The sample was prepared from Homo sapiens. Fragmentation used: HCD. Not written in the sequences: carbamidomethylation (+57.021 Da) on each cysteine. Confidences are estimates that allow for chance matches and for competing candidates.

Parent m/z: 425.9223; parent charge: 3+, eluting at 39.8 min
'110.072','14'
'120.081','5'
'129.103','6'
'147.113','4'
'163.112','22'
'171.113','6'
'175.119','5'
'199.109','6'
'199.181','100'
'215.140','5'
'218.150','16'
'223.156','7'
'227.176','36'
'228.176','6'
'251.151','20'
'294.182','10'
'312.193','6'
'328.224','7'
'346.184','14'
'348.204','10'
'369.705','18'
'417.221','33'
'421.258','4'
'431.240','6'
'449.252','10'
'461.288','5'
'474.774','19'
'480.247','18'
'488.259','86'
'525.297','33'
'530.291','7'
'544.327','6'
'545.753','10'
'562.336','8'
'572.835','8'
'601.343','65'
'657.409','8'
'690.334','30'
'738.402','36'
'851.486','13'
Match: LLTPLHLAAGNR
Est. probability: 99%
Chemical formula: C57H98N18O15 | Calculated monoisotopic mass: 1274.7459 Da | Intensity explained: 80% | Bonds covered: 9 of 11 | Species: Homo sapiens | Observed mass: 1274.745 Da
Assigned peaks: 175.12 = y1 +R; 346.18 = y3 +GN; 417.22 = y4 +A; 488.26 = y5 +A; 601.34 = y6 +L; 738.40 = y7 +H; 369.71 = y7++; 851.49 = y8 +L; 474.77 = y9++ +P; 525.30 = y10++ +T; 227.18 = b2 +LL; 328.22 = b3 +T; 572.84 = y11-H2O++; 657.41 = b6-H2O; 199.18 = a2; 171.11 = TP-CO internal; 199.11 = TP internal; 215.14 = LT internal; 223.16 = LH-CO internal; 251.15 = LH internal; 294.18 = LTP-H2O internal; 312.19 = LTP internal; 348.20 = PLH internal; 449.25 = TPLH internal; 461.29 = PLHL internal; 110.07 = imm(H)